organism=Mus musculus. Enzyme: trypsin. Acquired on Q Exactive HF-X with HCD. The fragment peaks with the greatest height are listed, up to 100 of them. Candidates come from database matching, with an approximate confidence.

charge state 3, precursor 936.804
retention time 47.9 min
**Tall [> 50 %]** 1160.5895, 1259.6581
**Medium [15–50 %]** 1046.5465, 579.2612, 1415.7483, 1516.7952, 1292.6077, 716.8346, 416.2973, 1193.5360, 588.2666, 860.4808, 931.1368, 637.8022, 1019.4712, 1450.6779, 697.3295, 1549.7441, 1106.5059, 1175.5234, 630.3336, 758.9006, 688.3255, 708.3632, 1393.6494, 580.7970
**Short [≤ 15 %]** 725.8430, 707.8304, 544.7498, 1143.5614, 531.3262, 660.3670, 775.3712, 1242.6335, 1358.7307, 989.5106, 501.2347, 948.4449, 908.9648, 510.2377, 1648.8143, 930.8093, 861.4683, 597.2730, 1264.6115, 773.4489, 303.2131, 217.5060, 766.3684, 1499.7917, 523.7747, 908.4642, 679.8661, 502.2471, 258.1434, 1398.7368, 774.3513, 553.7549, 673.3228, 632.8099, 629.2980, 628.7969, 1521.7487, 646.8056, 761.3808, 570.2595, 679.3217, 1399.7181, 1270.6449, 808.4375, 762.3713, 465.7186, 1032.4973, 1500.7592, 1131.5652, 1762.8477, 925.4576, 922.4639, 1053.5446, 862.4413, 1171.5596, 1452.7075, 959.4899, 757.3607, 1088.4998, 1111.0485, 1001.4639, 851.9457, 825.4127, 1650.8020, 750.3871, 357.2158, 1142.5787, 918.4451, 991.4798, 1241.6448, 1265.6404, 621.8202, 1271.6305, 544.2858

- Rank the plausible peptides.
  NATTRETSSASSVTGVVNGESLEDIRK
ID confidence: confident, 99%

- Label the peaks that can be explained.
  internal-VTG	258.1434
y2	303.2131
y3	416.2973
b9-H2O++	465.7186
b10-H2O++	501.2347
b10++	510.2377
y9++	523.7747
y4	531.3262
b5	544.2858
b11-H2O++	544.7498
b11++	553.7549
y10++	580.7970
b12-H2O++	588.2666
b12++	597.2730
y11-NH3++	621.8202
y11++	630.3336
b13-H2O++	637.8022
b13++	646.8056
y5	660.3670
b6	673.3228
y12++	679.8661
b14-H2O++	688.3255
b14++	697.3295
b15-H2O++	716.8346
b15++	725.8430
y14-NH3++	750.3871
y14++	758.9006
b16-H2O++	766.3684
y6	773.4489
b16++	775.3712
y15++	808.4375
y16++	851.9457
y7	860.4808
y18-NH3++	922.4639
p-H2O+++	930.8093
p-NH3+++	931.1368
b9	948.4449
a10	991.4798
b10-H2O	1001.4639
b10	1019.4712
y9	1046.5465
b11-H2O	1088.4998
b11	1106.5059
y10-H2O	1142.5787
y10-NH3	1143.5614
y10	1160.5895
b12-H2O	1175.5234
b12	1193.5360
y11-H2O	1241.6448
y11-NH3	1242.6335
y11	1259.6581
a13	1264.6115
b13	1292.6077
y12	1358.7307
b14	1393.6494
y13	1415.7483
b15	1450.6779
y14	1516.7952
a16	1521.7487
b16	1549.7441
b17	1648.8143
b18	1762.8477